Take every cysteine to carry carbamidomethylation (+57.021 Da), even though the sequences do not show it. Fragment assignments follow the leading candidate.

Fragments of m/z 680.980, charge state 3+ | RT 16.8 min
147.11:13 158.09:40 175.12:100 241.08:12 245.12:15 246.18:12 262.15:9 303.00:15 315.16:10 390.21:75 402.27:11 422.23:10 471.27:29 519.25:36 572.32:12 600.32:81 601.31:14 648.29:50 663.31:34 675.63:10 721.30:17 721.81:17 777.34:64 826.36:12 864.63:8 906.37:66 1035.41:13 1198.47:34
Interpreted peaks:
| m/z | ion |
|---|---|
| 175.12 | y(1) |
| 262.15 | y(2) |
| 390.21 | y(3) |
| 519.25 | y(4) |
| 648.29 | y(5) |
| 777.34 | y(6) |
| 906.37 | y(7) |
| 1035.41 | y(8) |
| 1198.47 | y(9) |
| 721.30 | y(11)++ |
| 315.16 | b(3) |
| 471.27 | b(4) |
| 600.32 | b(5) |
| 422.23 | b(7)++ |
| 826.36 | b(13)++ |
| 158.09 | y(1)-NH3 |
| 245.12 | y(2)-NH3 |
| 572.32 | a(5) |
| 721.81 | y(11)++ 13C |
Possible sequences:
- KADRESRYEEEEEQSR (almost certain)
Mods: none | Elemental formula: C81H129N27O35 | Calculated mass: 2039.9144 Da | Source protein: FACT complex subunit SPT16 (SUPT16H, Q9Y5B9) | Neutral mass: 2039.918 Da | Order not fixed by the main ion series: K1-D3, S6-R7

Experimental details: The sample derives from Homo sapiens. Digest: trypsin. Note that fragmentation was by HCD.